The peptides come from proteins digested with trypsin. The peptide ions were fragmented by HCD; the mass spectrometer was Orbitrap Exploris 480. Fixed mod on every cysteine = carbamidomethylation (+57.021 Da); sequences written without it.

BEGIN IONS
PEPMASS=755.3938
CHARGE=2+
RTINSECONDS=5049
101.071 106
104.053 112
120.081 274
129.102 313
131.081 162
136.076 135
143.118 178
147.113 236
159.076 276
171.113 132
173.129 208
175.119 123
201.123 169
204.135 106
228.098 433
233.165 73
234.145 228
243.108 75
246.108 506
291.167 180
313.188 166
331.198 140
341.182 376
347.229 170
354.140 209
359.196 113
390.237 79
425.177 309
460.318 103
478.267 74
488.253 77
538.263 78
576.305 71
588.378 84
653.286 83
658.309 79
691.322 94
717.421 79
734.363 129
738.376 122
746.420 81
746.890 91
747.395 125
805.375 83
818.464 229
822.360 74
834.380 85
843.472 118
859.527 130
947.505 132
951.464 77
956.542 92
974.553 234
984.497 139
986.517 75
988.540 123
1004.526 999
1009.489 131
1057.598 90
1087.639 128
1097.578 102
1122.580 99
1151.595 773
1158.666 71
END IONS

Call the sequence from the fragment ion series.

The precursor has m/z 755.3938 and charge 2+, which gives a neutral mass of 1508.773 Da.

y ions in order from the C-terminus, measured from water plus a proton (19.018):
y1 147.113: +128.095 = K
y2 234.145: +87.032 = S
y3 347.229: +113.084 = L/I
y4 460.318: +113.089 = L/I
y5 588.378: +128.060 = Q
y6 717.421: +129.043 = E
y7 818.464: +101.043 = T
y8 947.505: +129.041 = E
y9 1004.526: +57.021 = G
y10 1151.595: +147.069 = F
From the final y ion to the whole peptide (MH+): 358.19 = residues left unassigned

We read the b series from the N-terminus, starting from a proton (1.007):
b2 159.076: +158.069 = possibly A + S, or G + T
b3 246.108: +87.032 = S
b4 359.196: +113.088 = L/I

The steps fix {158.069}SLFGETEQLLSK, where a mass stands for residues that they leave open. Leu and Ile weigh the same, so both are written L.

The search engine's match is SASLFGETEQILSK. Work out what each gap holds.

The gap of 158.069 is SA, calculated 158.069.
Whole peptide: calculated 1508.772 Da, measured 1508.773.

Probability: 99%
Ion assignments: 147.113 is y1; 234.145 is y2; 347.229 is y3; 460.318 is y4; 588.378 is y5; 717.421 is y6; 818.464 is y7; 947.505 is y8; 1004.526 is y9; 1151.595 is y10; 576.305 is y10++; 159.076 is b2; 246.108 is b3; 359.196 is b4; 129.102 is y1-H2O; 986.517 is y9-H2O; 228.098 is b3-H2O; 341.182 is b4-H2O; 488.253 is b5-H2O; 131.081 is a2; 331.198 is a4; 173.129 is internal SL-CO; 201.123 is internal SL; 101.071 is imm. Q; 120.081 is imm. F